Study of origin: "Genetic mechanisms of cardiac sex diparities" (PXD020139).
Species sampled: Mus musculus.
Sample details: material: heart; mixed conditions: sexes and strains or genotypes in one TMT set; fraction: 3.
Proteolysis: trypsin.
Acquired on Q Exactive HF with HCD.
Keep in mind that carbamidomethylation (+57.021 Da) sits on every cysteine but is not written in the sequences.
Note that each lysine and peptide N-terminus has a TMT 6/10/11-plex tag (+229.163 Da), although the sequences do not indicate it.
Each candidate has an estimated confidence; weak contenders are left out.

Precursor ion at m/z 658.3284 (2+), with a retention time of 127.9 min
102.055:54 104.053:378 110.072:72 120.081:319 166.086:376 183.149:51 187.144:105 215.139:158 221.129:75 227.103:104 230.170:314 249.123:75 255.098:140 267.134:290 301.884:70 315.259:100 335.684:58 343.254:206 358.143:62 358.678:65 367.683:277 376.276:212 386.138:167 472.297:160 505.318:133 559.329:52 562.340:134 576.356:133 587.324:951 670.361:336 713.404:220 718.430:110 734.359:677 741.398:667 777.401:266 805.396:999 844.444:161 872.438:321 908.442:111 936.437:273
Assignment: IEDM[+15.9949]AMLTF (99%)
Modified residues: oxidation on M4
Molecular formula: C55[13C]4H95N10[15N]O18S2
Theoretical neutral mass: 1314.6403 Da
Precursor mass error: +1.5 ppm
Share of listed intensity explained: 76%
Precursor neutral mass: 1314.642 Da
Fragment assignments: 102.055 is immonium E | 104.053 is immonium M | 120.081 is immonium F | 166.086 is y1 | 187.144 is internal-LT-CO | 215.139 is internal-LT | 230.170 is intact tag | 249.123 is y2-H2O | 267.134 is y2 | 315.259 is a1 | 343.254 is b1 | 472.297 is b2 | 559.329 is a3 | 587.324 is b3 | 670.361 is b4-CH4SO | 734.359 is b4 | 741.398 is b5-CH4SO | 777.401 is a5 | 805.396 is b5 | 872.438 is b6-CH4SO | 908.442 is a6 | 936.437 is b6